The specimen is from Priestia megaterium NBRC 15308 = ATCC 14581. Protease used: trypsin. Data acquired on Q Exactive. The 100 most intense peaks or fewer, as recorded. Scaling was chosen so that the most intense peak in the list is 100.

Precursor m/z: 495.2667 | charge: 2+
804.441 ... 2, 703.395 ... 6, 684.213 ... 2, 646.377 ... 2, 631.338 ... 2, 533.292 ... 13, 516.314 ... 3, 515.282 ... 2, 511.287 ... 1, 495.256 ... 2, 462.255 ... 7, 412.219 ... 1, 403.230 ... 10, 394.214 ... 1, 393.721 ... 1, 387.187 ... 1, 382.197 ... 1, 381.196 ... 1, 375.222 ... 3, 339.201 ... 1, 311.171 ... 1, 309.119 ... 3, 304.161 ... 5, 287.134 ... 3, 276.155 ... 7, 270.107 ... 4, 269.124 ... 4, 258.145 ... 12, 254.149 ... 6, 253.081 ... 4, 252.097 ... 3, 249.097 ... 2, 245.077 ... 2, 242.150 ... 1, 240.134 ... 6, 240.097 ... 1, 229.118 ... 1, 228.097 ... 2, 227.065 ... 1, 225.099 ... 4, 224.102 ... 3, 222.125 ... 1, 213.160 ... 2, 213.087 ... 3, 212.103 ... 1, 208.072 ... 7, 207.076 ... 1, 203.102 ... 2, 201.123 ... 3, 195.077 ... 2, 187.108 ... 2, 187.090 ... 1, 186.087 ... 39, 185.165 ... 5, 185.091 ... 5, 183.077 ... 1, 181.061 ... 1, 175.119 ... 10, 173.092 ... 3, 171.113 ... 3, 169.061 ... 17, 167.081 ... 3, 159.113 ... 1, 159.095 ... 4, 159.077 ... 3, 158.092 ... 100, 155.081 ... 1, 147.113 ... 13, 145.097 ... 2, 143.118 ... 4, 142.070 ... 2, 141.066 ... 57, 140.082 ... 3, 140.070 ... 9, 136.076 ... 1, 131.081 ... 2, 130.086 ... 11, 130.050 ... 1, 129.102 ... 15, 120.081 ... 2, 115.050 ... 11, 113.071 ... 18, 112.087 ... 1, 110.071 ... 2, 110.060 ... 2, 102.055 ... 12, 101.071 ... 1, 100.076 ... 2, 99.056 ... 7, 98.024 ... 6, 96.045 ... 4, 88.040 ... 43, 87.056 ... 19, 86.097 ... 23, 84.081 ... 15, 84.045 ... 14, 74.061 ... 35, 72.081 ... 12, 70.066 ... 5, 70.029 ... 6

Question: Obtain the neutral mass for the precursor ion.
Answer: First m/z − 1.00728, then × 2: 988.519 Da.

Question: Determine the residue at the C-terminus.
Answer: Lysine [K].

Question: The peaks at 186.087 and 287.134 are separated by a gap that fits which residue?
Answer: Peak-to-peak difference 101.047; matches threonine (T), residue mass 101.048.

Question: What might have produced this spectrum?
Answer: NATGLASVEK
Conf.: confident, 99%

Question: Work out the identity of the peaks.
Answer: y1 (147.113) | y2 (276.155) | y3 (375.222) | y4 (462.255) | y5 (533.292) | y6 (646.377) | y7 (703.395) | y8 (804.441) | b2 (186.087) | b3 (287.134) | y1-H2O (129.102) | y1-NH3 (130.086) | y2-H2O (258.145) | y5-H2O (515.282) | y8-H2O^2+ (393.721) | y8-NH3^2+ (394.214) | b2-NH3 (169.061) | b3-H2O (269.124) | b3-NH3 (270.107) | a1 (87.056) | a2 (158.092) | internal TG-CO (131.081) | internal TG-H2O (141.066) | internal GL-CO (143.118) | internal AT-CO (145.097) | internal AT-H2O (155.081) | internal TG (159.077) | internal SV-CO (159.113) | internal GL (171.113) | internal AT (173.092) | internal SV (187.108) | internal VE-CO (201.123) | internal VE (229.118) | internal GLA (242.150) | internal ASVE (387.187) | immonium V (72.081) | immonium T (74.061) | immonium E-H2O (84.045) | immonium K-NH3 (84.081) | immonium L/I (86.097) | immonium E (102.055) | internal TG-H2O isotope (142.070) | a2 isotope (159.095) | b2 isotope (187.090)